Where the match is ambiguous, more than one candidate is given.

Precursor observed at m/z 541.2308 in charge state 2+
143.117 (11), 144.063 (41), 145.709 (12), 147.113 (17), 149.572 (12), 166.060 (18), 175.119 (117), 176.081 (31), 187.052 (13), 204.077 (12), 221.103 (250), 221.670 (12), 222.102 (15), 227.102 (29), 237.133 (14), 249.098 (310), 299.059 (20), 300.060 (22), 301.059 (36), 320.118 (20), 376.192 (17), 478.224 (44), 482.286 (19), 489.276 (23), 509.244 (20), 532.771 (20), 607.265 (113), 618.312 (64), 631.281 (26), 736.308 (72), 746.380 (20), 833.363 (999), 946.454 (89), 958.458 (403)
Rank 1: [Gln->pyro-Glu]-QHPEESSER
Confidence: 99%
PTMs: cyclisation to pyroglutamate on the N-terminus
Theoretical neutral mass: 1080.4472 Da
Share of listed intensity explained: 66%
Taxon: Homo sapiens
Precursor neutral mass: 1080.447 Da
Order not fixed by the main ion series: Q1-H2, S6-E8
Interpreted peaks: [(175.119, "y1"), (221.103, "a2"), (227.102, "int PE"), (249.098, "b2"), (478.224, "y4"), (607.265, "y5"), (736.308, "y6"), (833.363, "y7")]

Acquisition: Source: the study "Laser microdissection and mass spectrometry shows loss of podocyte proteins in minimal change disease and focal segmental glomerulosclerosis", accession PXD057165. Biological source: Homo sapiens. Recorded for this sample: material: kidney glomeruli (laser-microdissected, FFPE biopsy); clinical group: primary focal segmental glomerulosclerosis. enzyme=trypsin. MS used: Q Exactive.